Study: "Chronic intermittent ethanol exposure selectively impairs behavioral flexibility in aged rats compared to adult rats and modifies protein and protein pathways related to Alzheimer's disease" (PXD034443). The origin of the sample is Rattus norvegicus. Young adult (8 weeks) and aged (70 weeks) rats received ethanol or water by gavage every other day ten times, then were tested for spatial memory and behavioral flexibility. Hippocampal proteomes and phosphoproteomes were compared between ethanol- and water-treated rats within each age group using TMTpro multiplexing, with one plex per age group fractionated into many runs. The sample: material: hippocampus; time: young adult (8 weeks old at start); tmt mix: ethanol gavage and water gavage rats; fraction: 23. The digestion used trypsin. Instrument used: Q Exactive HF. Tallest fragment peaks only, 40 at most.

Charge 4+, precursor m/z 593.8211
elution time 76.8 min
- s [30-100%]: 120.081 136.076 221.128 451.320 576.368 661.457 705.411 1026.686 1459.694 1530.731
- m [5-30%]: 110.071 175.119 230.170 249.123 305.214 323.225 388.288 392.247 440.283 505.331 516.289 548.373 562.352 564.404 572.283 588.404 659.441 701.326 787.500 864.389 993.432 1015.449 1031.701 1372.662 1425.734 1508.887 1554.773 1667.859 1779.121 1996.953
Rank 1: (+304.21)-SLAEIEK(+304.21)EYEYSFR - 0.99
Modified residues: a TMTpro tag on the N-terminus and a TMTpro tag on K7
Monoisotopic mass: 2371.2557 Da
Cleavages seen: 11 of 13
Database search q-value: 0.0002
Protein match: Multivesicular body subunit 12B (Mvb12b, A0ABK0L6V2)
Residues: 286-299
Neutral mass: 2371.255 Da
Order not fixed by the main ion series: Y11-F13
Fragment ions: 120.081 is Imm-F | 136.076 is Imm-Y | 175.119 is y1 | 305.214 is intact tag | 392.247 is b1 | 505.331 is b2 | 548.373 is a3 | 562.352 is int. EK(+304.21) | 572.283 is y4 | 576.368 is b3 | 701.326 is y5 | 705.411 is b4 | 864.389 is y6 | 993.432 is y7 | 1425.734 is y8 | 1508.887 is b8 | 1554.773 is y9 | 1667.859 is y10